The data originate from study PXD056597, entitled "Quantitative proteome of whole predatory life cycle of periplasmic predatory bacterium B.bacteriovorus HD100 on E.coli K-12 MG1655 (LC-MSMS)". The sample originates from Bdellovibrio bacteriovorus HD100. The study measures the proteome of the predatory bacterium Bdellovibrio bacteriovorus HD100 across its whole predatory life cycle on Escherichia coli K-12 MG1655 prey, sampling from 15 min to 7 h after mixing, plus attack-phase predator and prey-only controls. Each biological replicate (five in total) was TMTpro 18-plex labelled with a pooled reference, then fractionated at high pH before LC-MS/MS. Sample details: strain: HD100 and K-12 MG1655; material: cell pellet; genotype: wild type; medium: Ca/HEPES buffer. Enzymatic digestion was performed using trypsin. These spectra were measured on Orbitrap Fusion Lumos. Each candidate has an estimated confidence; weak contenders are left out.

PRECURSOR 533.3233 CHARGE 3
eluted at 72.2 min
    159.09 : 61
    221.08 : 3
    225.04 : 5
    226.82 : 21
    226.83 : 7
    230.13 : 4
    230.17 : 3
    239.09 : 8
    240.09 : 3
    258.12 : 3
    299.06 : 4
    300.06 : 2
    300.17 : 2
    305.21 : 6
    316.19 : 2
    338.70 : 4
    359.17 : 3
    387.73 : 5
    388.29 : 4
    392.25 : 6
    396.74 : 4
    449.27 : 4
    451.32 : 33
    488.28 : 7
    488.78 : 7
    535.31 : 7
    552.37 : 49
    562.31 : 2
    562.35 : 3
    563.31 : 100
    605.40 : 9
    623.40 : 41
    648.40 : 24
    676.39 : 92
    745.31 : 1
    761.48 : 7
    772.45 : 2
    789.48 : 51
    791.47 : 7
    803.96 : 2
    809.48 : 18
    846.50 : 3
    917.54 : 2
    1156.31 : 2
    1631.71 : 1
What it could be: {"(tmtpro)-SGNLLWATK(tmtpro)": "99%"}
Chemical formula: C61[13C]14H122N14[15N]4O19
Theoretical neutral mass: 1596.9485 Da
Share of listed intensity explained: 84%
Bond coverage: 8 of 8
Species: Bdellovibrio bacteriovorus
Order taken from the database: none
Peak annotations:
563.31  b3
676.39  b4
159.09  W immonium
789.48  b5
552.37  y2
623.40  y3
451.32  y1
648.40  a4
809.48  y4
605.40  y3-H2O
535.31  a3
791.47  y4-H2O
761.48  a5
305.21  tag ion
392.25  b1
230.13  WA-CO internal
449.27  b2
359.17  WAT internal
258.12  WA internal
300.17  LW internal
772.45  b5-NH3